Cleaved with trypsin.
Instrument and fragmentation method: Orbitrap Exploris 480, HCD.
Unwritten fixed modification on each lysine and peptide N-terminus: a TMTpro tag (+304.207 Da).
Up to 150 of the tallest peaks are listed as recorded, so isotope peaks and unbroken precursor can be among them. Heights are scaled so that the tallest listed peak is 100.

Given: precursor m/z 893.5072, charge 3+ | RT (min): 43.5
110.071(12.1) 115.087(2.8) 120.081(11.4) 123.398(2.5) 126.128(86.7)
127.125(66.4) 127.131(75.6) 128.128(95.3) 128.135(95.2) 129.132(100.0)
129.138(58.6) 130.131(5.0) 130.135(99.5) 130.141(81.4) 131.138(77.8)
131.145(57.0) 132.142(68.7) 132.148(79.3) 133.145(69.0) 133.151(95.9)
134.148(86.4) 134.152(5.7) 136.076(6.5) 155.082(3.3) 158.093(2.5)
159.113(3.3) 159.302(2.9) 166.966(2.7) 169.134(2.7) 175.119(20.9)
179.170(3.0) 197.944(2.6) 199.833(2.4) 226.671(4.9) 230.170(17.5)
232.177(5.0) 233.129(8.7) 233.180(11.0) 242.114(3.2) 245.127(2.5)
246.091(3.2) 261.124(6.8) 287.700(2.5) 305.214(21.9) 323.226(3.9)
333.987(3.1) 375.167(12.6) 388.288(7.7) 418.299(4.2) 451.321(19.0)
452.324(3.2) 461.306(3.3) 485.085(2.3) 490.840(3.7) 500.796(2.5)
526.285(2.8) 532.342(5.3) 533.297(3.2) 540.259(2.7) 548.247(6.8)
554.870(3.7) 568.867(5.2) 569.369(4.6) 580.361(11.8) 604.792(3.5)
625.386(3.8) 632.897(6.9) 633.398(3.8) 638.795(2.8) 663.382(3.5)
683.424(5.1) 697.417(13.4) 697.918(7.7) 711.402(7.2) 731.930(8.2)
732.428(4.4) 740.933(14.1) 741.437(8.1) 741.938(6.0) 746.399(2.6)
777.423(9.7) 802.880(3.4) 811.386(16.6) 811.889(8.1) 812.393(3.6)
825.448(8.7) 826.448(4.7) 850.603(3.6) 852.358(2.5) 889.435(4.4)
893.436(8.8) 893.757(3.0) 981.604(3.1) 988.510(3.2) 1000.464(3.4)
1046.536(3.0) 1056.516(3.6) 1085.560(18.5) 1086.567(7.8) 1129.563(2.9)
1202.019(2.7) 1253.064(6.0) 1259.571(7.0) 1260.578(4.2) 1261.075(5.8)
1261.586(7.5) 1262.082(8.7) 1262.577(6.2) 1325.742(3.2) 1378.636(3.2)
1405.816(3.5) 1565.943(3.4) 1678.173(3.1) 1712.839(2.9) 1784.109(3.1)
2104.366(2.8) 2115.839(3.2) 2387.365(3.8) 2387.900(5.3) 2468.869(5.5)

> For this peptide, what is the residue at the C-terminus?
Lysine, symbol K.

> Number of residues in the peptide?
15 residues in total.

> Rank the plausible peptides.
LKSAQQESLPYNMEK
Confidence in the match: near certain

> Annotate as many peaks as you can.
mz,ion
129.132,reporter
130.135,reporter
133.151,reporter
128.128,reporter
128.135,reporter
126.128,reporter
134.148,reporter
130.141,reporter
132.148,reporter
131.138,reporter
127.131,reporter
133.145,reporter
132.142,reporter
127.125,reporter
129.138,reporter
131.145,reporter
305.214,whole tag
451.321,y1
1085.560,y6
740.933,b8++
697.417,b7++
375.167,PYN internal
580.361,y2
825.448,y4
731.930,b8-H2O++
741.437,b8++ M+1
1086.567,y6 M+1
697.918,b7++ M+1
711.402,y3
632.897,b6++
136.076,Imm-Y
741.938,b8++ M+2
134.152,reporter
568.867,b5++
130.131,reporter
826.448,y4 M+1
569.369,b5++ M+1
732.428,b8-H2O++ M+1
418.299,b1
633.398,b6++ M+1
850.603,b2
988.510,y5
452.324,y1 M+1

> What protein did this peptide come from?
Transport and Golgi organization protein 1 homolog (MIA3, Q5JRA6), residues 959 to 973.